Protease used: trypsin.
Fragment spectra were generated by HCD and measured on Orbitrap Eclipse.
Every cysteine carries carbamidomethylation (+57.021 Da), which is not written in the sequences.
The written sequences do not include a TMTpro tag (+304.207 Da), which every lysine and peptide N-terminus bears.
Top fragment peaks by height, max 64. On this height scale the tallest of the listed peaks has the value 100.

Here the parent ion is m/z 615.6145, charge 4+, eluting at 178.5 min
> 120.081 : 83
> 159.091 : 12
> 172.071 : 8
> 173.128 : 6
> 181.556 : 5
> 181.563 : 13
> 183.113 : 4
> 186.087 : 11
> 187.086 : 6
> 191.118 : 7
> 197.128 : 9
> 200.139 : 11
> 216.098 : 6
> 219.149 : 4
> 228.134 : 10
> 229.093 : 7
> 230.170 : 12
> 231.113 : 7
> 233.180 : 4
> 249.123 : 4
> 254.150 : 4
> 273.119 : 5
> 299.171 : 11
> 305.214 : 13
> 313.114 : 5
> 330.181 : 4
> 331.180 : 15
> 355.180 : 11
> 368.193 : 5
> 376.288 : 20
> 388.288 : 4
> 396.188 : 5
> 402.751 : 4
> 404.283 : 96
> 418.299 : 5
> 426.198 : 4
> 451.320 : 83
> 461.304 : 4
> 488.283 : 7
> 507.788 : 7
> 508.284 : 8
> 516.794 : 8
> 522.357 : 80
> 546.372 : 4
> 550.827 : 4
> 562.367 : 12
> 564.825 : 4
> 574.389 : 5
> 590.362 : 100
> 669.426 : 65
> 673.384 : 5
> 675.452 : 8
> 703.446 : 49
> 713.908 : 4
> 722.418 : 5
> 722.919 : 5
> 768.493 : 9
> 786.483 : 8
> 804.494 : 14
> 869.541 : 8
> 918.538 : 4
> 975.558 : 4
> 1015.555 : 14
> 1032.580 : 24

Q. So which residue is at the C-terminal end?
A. Lysine, written K.

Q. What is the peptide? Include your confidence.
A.
#1 VWITNGGLANIFTVFAK [99%]

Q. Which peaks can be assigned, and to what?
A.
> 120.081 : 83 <Imm-F>
> 159.091 : 12 <Imm-W>
> 172.071 : 8 <internal-NG>
> 173.128 : 6 <?>
> 181.556 : 5 <?>
> 181.563 : 13 <?>
> 183.113 : 4 <?>
> 186.087 : 11 <internal-AN>
> 187.086 : 6 <?>
> 191.118 : 7 <?>
> 197.128 : 9 <?>
> 200.139 : 11 <internal-NI-CO>
> 216.098 : 6 <internal-TN>
> 219.149 : 4 <?>
> 228.134 : 10 <internal-NI>
> 229.093 : 7 <internal-NGG>
> 230.170 : 12 <?>
> 231.113 : 7 <internal-FT-H2O>
> 233.180 : 4 <?>
> 249.123 : 4 <internal-FT>
> 254.150 : 4 <?>
> 273.119 : 5 <internal-TNG>
> 299.171 : 11 <internal-LAN>
> 305.214 : 13 <whole tag>
> 313.114 : 5 <?>
> 330.181 : 4 <?>
> 331.180 : 15 <?>
> 355.180 : 11 <?>
> 368.193 : 5 <?>
> 376.288 : 20 <a1>
> 388.288 : 4 <?>
> 396.188 : 5 <?>
> 402.751 : 4 <?>
> 404.283 : 96 <b1>
> 418.299 : 5 <?>
> 426.198 : 4 <?>
> 451.320 : 83 <y1>
> 461.304 : 4 <?>
> 488.283 : 7 <?>
> 507.788 : 7 <?>
> 508.284 : 8 <?>
> 516.794 : 8 <?>
> 522.357 : 80 <y2>
> 546.372 : 4 <?>
> 550.827 : 4 <?>
> 562.367 : 12 <a2>
> 564.825 : 4 <?>
> 574.389 : 5 <?>
> 590.362 : 100 <b2>
> 669.426 : 65 <y3>
> 673.384 : 5 <?>
> 675.452 : 8 <a3>
> 703.446 : 49 <b3>
> 713.908 : 4 <?>
> 722.418 : 5 <?>
> 722.919 : 5 <?>
> 768.493 : 9 <y4>
> 786.483 : 8 <b4-H2O>
> 804.494 : 14 <b4>
> 869.541 : 8 <y5>
> 918.538 : 4 <b5>
> 975.558 : 4 <b6>
> 1015.555 : 14 <b7-NH3>
> 1032.580 : 24 <b7>

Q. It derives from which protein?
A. Complex I assembly factor ACAD9, mitochondrial (ACAD9, Q9H845), residues 212 to 228.

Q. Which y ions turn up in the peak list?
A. y1, y2, y3, y4 and y5.